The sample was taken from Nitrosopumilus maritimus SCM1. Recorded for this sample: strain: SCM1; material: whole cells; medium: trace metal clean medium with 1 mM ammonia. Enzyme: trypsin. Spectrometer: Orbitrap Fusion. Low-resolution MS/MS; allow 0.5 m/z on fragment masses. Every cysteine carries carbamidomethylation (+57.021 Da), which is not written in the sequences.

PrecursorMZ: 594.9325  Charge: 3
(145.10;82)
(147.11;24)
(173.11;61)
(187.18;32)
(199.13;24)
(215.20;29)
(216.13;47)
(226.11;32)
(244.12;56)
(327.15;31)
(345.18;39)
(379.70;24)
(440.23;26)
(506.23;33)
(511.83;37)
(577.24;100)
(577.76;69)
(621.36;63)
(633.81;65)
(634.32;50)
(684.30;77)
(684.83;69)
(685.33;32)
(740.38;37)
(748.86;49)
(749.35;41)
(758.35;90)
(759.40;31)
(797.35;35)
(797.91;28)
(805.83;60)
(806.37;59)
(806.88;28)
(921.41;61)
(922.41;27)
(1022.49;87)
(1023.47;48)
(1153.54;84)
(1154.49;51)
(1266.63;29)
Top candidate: ATNETLMTYHDACQK [99%]
Theoretical neutral mass: 1781.7713 Da
Precursor error: +2.5 ppm
Bonds covered: 11 of 14
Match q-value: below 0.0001
Source protein: Uncharacterized protein (Nmar_1590, A9A608)
Position in protein: 65-79
Species: Nitrosopumilus maritimus
Neutral mass: 1781.776 Da
Peaks accounted for:
| m/z | ion |
|---|---|
| 145.10 | a2 |
| 147.11 | y1 |
| 173.11 | b2 |
| 379.70 | y6^2 |
| 506.23 | y4 |
| 511.83 | y8^2 |
| 577.24 | y9^2 |
| 621.36 | y5 |
| 633.81 | y10^2 |
| 684.30 | y11^2 |
| 748.86 | y12^2 |
| 758.35 | y6 |
| 759.40 | y6 13C |
| 805.83 | y13^2 |
| 921.41 | y7 |
| 922.41 | y7 13C |
| 1022.49 | y8 |
| 1023.47 | y8 13C |
| 1153.54 | y9 |
| 1154.49 | y9 13C |
| 1266.63 | y10 |